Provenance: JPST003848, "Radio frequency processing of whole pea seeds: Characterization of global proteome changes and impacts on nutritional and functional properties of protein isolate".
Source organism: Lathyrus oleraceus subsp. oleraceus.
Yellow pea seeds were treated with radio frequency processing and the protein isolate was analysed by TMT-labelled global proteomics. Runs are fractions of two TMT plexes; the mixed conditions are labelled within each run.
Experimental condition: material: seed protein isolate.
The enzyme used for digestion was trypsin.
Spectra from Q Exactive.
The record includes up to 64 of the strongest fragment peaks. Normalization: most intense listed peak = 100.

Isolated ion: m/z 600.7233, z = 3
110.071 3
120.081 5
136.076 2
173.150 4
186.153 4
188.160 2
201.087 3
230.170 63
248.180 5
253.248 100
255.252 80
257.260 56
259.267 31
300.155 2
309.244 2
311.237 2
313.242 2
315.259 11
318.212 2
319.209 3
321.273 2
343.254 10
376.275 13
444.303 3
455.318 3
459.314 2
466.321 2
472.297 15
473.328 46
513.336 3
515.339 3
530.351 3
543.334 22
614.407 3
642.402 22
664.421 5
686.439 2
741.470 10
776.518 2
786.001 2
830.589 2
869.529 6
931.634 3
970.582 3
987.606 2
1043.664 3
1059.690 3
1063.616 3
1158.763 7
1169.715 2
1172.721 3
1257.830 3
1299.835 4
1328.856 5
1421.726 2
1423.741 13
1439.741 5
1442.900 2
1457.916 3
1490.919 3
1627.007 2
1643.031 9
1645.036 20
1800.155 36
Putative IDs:
#1 (tmt)-IEAVVQTK(tmt)PK(tmt) | 99%
Theoretical neutral mass: 1799.1489 Da
Precursor mass error: -0.5 ppm
Backbone bonds with an ion: 9 of 9
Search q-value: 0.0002
Neutral mass: 1799.148 Da
Order not shown by the fragments: none
Explained peaks:
110.071 3 unknown
120.081 5 unknown
136.076 2 unknown
173.150 4 unknown
186.153 4 unknown
188.160 2 unknown
201.087 3 unknown
230.170 63 intact tag
248.180 5 unknown
253.248 100 unknown
255.252 80 unknown
257.260 56 unknown
259.267 31 unknown
300.155 2 int(EAV)
309.244 2 unknown
311.237 2 unknown
313.242 2 unknown
315.259 11 a1
318.212 2 unknown
319.209 3 unknown
321.273 2 unknown
343.254 10 b1
376.275 13 y1
444.303 3 a2
455.318 3 y2-H2O
459.314 2 unknown
466.321 2 y4²⁺
472.297 15 b2
473.328 46 y2
513.336 3 unknown
515.339 3 a3
530.351 3 y5²⁺
543.334 22 b3
614.407 3 a4
642.402 22 b4
664.421 5 b8²⁺
686.439 2 int(VQTK(tmt))
741.470 10 b5
776.518 2 unknown
786.001 2 unknown
830.589 2 y3
869.529 6 b6
931.634 3 y4
970.582 3 b7
987.606 2 unknown
1043.664 3 unknown
1059.690 3 y5
1063.616 3 unknown
1158.763 7 y6
1169.715 2 unknown
1172.721 3 unknown
1257.830 3 y7
1299.835 4 unknown
1328.856 5 y8
1421.726 2 unknown
1423.741 13 unknown
1439.741 5 unknown
1442.900 2 unknown
1457.916 3 y9
1490.919 3 unknown
1627.007 2 unknown
1643.031 9 unknown
1645.036 20 unknown
1800.155 36 parent